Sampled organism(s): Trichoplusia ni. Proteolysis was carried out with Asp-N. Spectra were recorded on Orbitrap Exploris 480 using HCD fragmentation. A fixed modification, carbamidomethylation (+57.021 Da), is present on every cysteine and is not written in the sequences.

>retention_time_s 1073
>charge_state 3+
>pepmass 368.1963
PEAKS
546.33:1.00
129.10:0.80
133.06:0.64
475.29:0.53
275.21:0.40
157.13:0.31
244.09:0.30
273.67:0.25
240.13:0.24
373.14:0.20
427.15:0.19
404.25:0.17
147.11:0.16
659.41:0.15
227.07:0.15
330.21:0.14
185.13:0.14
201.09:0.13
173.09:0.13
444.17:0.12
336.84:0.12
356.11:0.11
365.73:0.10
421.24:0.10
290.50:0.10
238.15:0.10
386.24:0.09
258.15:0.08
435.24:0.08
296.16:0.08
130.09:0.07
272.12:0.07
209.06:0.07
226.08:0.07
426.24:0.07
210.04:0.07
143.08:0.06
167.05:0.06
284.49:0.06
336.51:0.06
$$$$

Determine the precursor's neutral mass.
Subtract 1.00728 from the m/z and multiply the result by 3: 1101.567 Da.

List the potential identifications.
DQEAIAAEKK, probability 0.99

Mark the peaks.
y1+ (147.11), y2+ (275.21), y3+ (404.25), y4+ (475.29), y4++ (238.15), y5+ (546.33), y5++ (273.67), y6+ (659.41), y6++ (330.21), y7++ (365.73), b2+ (244.09), b3+ (373.14), b4+ (444.17), y1-H2O+ (129.10), y1-NH3+ (130.09), y3-H2O+ (386.24), y8-H2O++ (421.24), b2-H2O+ (226.08), b2-NH3+ (227.07), b3-NH3+ (356.11), b4-NH3+ (427.15), int. AA (143.08), int. AI-CO (157.13), int. EA-CO (173.09), int. AI (185.13), int. EA (201.09), int. EK-H2O (240.13), int. EK (258.15), int. AAE (272.12)

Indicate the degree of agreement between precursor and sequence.
The m/z calculates to 368.1961, so the error is +0.4 ppm.

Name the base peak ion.
Ion: y5+. m/z: 546.33. Corresponds to the last 5 residues (AAEKK), charge 1+.

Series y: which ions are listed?
y1, y2, y3, y4, y5, y6 and y7.